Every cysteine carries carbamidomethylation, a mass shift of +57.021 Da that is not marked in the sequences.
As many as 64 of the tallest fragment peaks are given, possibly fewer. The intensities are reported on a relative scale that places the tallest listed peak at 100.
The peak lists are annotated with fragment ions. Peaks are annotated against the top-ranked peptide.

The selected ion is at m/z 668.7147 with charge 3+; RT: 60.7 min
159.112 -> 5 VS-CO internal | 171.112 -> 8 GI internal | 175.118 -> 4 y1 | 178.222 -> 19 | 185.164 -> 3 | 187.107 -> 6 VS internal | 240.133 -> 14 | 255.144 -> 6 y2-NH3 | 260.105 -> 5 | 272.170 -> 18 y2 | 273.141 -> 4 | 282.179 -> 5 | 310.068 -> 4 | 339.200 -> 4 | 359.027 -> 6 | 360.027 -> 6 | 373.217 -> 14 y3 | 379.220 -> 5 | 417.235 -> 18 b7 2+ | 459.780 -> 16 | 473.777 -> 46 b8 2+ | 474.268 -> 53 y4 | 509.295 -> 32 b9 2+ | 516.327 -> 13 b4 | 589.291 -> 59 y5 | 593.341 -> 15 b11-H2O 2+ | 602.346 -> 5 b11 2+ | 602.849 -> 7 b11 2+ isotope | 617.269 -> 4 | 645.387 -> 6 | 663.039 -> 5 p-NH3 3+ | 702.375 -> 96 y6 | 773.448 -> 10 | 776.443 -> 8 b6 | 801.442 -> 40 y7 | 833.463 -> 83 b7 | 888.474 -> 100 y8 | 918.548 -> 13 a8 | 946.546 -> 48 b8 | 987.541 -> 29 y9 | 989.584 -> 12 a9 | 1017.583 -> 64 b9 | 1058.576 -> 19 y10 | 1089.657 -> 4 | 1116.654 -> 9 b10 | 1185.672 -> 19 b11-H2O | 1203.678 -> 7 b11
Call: VRFLPYGIAVSVLDTTPR - high, 99%
Calculated mass: 2003.1204 Da; Mass error: +0.9 ppm; Cleavages seen: 13 of 17; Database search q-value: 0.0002; Source protein: Transmembrane protein (MSMEI_3598, I7GA82); Taxon: Mycolicibacterium smegmatis; Residues whose order the peaks leave open: V1-L4, P5-Y6

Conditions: Derived from Mycolicibacterium smegmatis. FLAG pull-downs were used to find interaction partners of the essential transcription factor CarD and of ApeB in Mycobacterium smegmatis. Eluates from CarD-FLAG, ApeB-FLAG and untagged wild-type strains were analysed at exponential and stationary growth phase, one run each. The digesting enzyme was trypsin. The instrument was Orbitrap Fusion Lumos, and the fragmentation method was HCD.